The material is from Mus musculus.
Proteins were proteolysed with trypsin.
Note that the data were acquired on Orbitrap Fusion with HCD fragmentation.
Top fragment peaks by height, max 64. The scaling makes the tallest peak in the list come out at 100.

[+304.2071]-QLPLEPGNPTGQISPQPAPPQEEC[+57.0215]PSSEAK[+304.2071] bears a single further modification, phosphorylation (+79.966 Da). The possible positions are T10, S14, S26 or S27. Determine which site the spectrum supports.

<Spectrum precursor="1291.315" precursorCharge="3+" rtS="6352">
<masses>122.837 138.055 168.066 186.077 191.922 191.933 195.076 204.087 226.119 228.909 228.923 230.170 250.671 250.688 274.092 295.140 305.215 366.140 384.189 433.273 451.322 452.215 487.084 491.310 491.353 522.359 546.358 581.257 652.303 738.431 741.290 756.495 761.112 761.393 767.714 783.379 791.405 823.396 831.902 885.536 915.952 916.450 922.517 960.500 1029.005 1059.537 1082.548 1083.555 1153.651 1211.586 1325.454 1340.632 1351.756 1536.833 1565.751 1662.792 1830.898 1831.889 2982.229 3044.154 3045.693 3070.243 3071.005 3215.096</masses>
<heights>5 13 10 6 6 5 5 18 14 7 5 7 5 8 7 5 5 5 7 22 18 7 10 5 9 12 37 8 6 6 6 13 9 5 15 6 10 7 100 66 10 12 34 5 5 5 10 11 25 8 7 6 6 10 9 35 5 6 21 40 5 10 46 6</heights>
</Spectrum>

The observation of b10 at 1351.756 and b12 at 1536.833 is consistent with S14 and inconsistent with T10. When tested against y12 2+ at 831.902, y6 at 922.517 and y12 at 1662.792, the placement at S14 holds and the placement at S26 does not. ion(s): y12 2+ at 831.902, y6 at 922.517 and y12 at 1662.792 | fits: S14 | does not fit: S27. site: S14 | peptide: [+304.2071]-QLPLEPGNPTGQIS[+79.9663]PQPAPPQEEC[+57.0215]PSSEAK[+304.2071].

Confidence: firm, 99%
Annotated peaks: {"831.902": "y12 2+", "885.536": "b5", "546.358": "b2", "1662.792": "y12", "922.517": "y6", "1153.651": "b8", "433.273": "b1", "451.322": "y1", "226.119": "int(PQ)", "756.495": "b4", "522.359": "y2", "916.450": "y14 2+ isotope", "1083.555": "y7 isotope", "1082.548": "y7", "915.952": "y14 2+", "1536.833": "b12", "1565.751": "y11", "1211.586": "y8", "581.257": "int(PPQEE)", "823.396": "y12-NH3 2+", "452.215": "int(PPQE)", "384.189": "int(PTGQ)", "738.431": "y4", "1351.756": "b10", "741.290": "int(PPQEEC[+57.0215])", "1340.632": "y9", "783.379": "y11 2+", "1831.889": "y14 isotope", "305.215": "intact tag", "1830.898": "y14"}